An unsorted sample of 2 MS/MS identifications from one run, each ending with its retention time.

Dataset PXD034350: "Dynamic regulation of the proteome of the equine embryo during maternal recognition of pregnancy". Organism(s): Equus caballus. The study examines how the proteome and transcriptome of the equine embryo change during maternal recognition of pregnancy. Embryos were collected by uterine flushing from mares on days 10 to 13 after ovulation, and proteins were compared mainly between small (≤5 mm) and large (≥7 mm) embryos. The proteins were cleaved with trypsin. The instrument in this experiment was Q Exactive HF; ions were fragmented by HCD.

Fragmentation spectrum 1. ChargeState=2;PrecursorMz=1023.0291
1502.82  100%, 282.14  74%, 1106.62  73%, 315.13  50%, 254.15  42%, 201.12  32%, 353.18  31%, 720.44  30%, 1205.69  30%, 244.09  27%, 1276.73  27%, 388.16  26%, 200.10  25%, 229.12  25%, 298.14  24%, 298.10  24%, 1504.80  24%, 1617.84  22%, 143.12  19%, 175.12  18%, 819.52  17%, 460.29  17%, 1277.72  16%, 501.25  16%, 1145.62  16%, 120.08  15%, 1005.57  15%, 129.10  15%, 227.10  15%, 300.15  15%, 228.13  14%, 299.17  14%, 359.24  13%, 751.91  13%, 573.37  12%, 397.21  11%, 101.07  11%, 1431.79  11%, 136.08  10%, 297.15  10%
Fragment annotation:
ion	m/z
Q immonium	101.07
F immonium	120.08
y1	175.12
internal-AQ	200.10
a2	201.12
internal-PE	227.10
b2	229.12
internal-QD	244.09
b3-H2O	282.14
internal-PEA	298.14
internal-VAQ	299.17
b3	300.15
internal-AQD	315.13
y3	359.24
internal-PEAV	397.21
y4	460.29
y5	573.37
y6	720.44
y13++	751.91
y7	819.52
y8	1005.57
y9	1106.62
y10	1205.69
y11	1276.73
y13	1502.82
y14	1617.84
Likeliest peptide: EVAQDPEAVTE[Carbamidomethyl]VFLTALR 0.90
Eluted at 48.7 min

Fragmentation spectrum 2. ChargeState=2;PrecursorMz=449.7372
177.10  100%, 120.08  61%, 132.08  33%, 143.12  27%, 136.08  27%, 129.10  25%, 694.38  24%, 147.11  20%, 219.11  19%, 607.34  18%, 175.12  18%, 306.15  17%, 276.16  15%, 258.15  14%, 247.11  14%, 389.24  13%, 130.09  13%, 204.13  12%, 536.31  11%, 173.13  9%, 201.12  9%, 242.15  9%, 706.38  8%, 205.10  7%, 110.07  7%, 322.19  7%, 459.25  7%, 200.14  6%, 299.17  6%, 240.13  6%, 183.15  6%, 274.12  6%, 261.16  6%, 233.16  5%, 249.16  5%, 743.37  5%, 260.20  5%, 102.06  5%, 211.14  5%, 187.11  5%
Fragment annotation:
ion	m/z
E immonium	102.06
F immonium	120.08
y1-H2O	129.10
y1-NH3	130.09
y1	147.11
a1	177.10
b1	205.10
internal-AF	219.11
internal-FL-CO	233.16
y2-H2O	258.15
internal-FL	261.16
b2-H2O	274.12
y2	276.16
internal-SAF	306.15
y3	389.24
y4	536.31
y5	607.34
y6	694.38
Likeliest peptide: [Carbamidomethyl]-FSAFLEK 0.90
Eluted at 34.7 min